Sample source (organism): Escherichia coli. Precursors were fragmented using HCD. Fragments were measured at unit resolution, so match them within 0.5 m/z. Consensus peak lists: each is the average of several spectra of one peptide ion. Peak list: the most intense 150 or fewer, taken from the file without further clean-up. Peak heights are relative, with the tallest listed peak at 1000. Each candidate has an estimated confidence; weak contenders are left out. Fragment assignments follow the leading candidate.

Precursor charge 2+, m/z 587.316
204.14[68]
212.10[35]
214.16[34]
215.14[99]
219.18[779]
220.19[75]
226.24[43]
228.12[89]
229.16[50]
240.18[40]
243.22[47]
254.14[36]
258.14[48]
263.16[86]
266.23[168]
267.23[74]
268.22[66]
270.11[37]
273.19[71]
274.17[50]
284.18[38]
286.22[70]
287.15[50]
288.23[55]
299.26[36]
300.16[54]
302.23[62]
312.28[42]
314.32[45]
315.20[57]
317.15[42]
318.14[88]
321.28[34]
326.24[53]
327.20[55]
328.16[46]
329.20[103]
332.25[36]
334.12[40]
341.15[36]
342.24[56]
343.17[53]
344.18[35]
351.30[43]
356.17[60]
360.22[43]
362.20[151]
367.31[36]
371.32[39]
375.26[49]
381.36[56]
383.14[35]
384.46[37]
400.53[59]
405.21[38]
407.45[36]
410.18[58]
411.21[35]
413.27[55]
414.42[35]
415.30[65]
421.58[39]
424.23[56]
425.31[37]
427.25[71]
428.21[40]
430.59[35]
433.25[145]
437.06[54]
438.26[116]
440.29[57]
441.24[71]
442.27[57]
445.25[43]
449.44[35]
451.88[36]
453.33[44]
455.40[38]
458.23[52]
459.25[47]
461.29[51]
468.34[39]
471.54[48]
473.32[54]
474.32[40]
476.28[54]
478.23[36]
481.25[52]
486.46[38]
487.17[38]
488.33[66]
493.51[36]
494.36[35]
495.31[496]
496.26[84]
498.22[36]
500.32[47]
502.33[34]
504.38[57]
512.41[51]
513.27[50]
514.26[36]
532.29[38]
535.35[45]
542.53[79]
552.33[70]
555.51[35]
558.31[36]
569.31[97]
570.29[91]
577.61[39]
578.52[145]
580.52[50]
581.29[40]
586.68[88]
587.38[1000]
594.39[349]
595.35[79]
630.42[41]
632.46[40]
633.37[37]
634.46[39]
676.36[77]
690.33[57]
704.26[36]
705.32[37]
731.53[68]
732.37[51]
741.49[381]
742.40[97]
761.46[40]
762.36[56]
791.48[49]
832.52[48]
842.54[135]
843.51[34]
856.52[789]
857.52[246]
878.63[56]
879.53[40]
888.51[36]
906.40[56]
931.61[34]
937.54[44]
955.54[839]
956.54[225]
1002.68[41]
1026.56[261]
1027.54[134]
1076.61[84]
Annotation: 266.23: y2+; 381.36: y3+; 438.26: y4+; 495.31: y5+; 594.39: y6+; 741.49: y7+; 856.52: y8+; 955.54: y9+; 1026.56: y10+; 219.18: b2+; 318.14: b3+; 433.25: b4+; 1027.54: b10+; 937.54: y9-H2O+; 300.16: b3-H2O+; 415.30: b4-H2O+; 405.21: a4+; 552.33: a5+; 578.52: parent-H2O++; 496.26: y5+ isotope; 595.35: y6+ isotope; 742.40: y7+ isotope; 857.52: y8+ isotope; 956.54: y9+ isotope
Assignment: FAVDFVGGDL(+6.02)K (high, 99%)
PTMs: a heavy SILAC label on L10 | Molecular formula: C49[13C]6H82N12O16 | Calculated mass: 1172.6173 Da | Intensity explained: 44% | From protein: Glucans biosynthesis protein D (mdoD, P40120) | Position in protein: 455-465 | Protein's organism: Escherichia coli | Order not shown by the fragments: none